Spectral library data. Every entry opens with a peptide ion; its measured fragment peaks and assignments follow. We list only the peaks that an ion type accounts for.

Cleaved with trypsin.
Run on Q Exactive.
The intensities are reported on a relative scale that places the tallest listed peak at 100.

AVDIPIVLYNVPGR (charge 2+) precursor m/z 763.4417
(136.076, 8%) "Y immonium"
(143.118, 14%) "a2"
(171.112, 16%) "b2"
(175.119, 10%) "y1"
(183.149, 11%) "IP-CO internal"
(185.164, 4%) "IV-CO internal"
(201.123, 19%) "DI-CO internal"
(211.144, 11%) "IP internal"
(213.159, 3%) "IV internal"
(215.102, 3%) "VD internal"
(229.118, 4%) "DI internal"
(286.139, 53%) "b3"
(310.211, 6%) "PIV internal"
(312.166, 3%) "y3-NH3"
(329.193, 11%) "y3"
(371.228, 7%) "a4"
(399.223, 2%) "b4"
(423.295, 4%) "IPIV internal"
(428.261, 3%) "y4"
(496.275, 2%) "b5"
(542.303, 6%) "y5"
(564.332, 2%) "y10^2"
(705.366, 13%) "y6"
(818.450, 15%) "y7"
(917.519, 19%) "y8"
(1030.600, 6%) "y9"
(1127.655, 100%) "y10"
(1355.767, 4%) "y12"
ID confidence: secure

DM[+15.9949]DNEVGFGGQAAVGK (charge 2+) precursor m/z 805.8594
(147.112, 35%) "y1"
(199.070, 18%) "b2-CH4SO"
(204.134, 43%) "y2"
(263.069, 26%) "b2"
(286.138, 26%) "EVG internal"
(621.182, 17%) "b5"
(687.379, 33%) "y8"
(834.443, 21%) "y9"
(891.466, 100%) "y10"
(990.533, 40%) "y11"
ID confidence: secure

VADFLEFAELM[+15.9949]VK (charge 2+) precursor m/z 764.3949
(143.118, 48%) "a2"
(147.113, 26%) "y1"
(171.113, 55%) "b2"
(215.139, 20%) "LE-CO internal"
(233.165, 22%) "FL-CO internal"
(235.107, 31%) "DF-CO internal"
(243.133, 18%) "LE internal"
(246.181, 8%) "y2"
(261.160, 22%) "FL internal"
(263.103, 27%) "DF internal"
(286.140, 100%) "b3"
(334.139, 35%) "ADF internal"
(376.186, 18%) "y3-NH3"
(390.202, 17%) "FLE internal"
(393.216, 25%) "y3"
(442.304, 17%) "y4-CH4SO"
(447.224, 21%) "ADFL internal"
(506.299, 28%) "y4"
(635.342, 18%) "y5"
(642.381, 25%) "y6-CH4SO"
(706.378, 38%) "y6"
(789.451, 30%) "y7-CH4SO"
(853.448, 55%) "y7"
(918.489, 44%) "y8-CH4SO"
(982.492, 46%) "y8"
(1031.575, 20%) "y9-CH4SO"
(1095.575, 29%) "y9"
(1357.671, 9%) "y11"
ID confidence: secure

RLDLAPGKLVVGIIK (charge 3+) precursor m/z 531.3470
(130.086, 20%) "y1-NH3"
(147.112, 27%) "y1"
(186.123, 10%) "GK internal"
(260.196, 19%) "y2"
(283.175, 25%) "PGK internal"
(369.248, 10%) "LVVG internal"
(385.218, 28%) "b3"
(430.301, 12%) "y4"
(473.794, 13%) "b9-H2O^2"
(482.798, 15%) "b9^2"
(498.301, 29%) "b4"
(512.348, 12%) "y10^2"
(529.369, 17%) "y5"
(541.344, 17%) "a5"
(569.339, 100%) "b5"
(628.437, 23%) "y6"
(652.922, 7%) "y13-H2O^2"
(695.416, 6%) "a7"
(723.412, 27%) "b7"
(741.519, 26%) "y7"
(851.507, 16%) "b8"
(926.635, 11%) "y9"
(1023.695, 7%) "y10"
ID confidence: secure

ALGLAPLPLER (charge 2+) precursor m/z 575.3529
(143.118, 8%) "LG-CO internal"
(157.133, 24%) "a2"
(171.113, 9%) "LG internal"
(175.119, 17%) "y1"
(183.149, 9%) "PL-CO internal"
(185.128, 16%) "b2"
(211.144, 10%) "PL internal"
(242.149, 39%) "b3"
(284.196, 7%) "LGL internal"
(327.239, 12%) "a4"
(355.233, 5%) "b4"
(497.271, 7%) "y4-NH3"
(514.298, 16%) "y4"
(724.434, 100%) "y6"
(795.471, 41%) "y7"
(908.555, 4%) "y8"
(965.576, 30%) "y9"
ID confidence: secure

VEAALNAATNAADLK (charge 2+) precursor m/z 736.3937
(130.087, 14%) "y1-NH3"
(143.082, 9%) "AA internal"
(147.113, 27%) "y1"
(157.134, 13%) "AL-CO internal"
(185.129, 12%) "AL internal"
(201.087, 12%) "EA internal"
(201.124, 65%) "a2"
(228.134, 13%) "LN internal"
(229.119, 92%) "b2"
(260.197, 22%) "y2"
(272.124, 25%) "EAA internal"
(299.172, 14%) "ALN internal"
(300.156, 90%) "b3"
(343.198, 13%) "a4"
(370.207, 9%) "AALN internal"
(371.192, 37%) "b4"
(375.224, 12%) "y3"
(385.208, 15%) "EAAL internal"
(446.262, 16%) "y4"
(517.298, 11%) "y5"
(631.344, 15%) "y6"
(732.389, 46%) "y7"
(803.427, 66%) "y8"
(874.464, 54%) "y9"
(971.479, 17%) "y10-NH3"
(988.507, 100%) "y10"
(1084.564, 9%) "y11-NH3"
(1101.592, 44%) "y11"
(1172.629, 20%) "y12"
(1243.666, 26%) "y13"
ID confidence: secure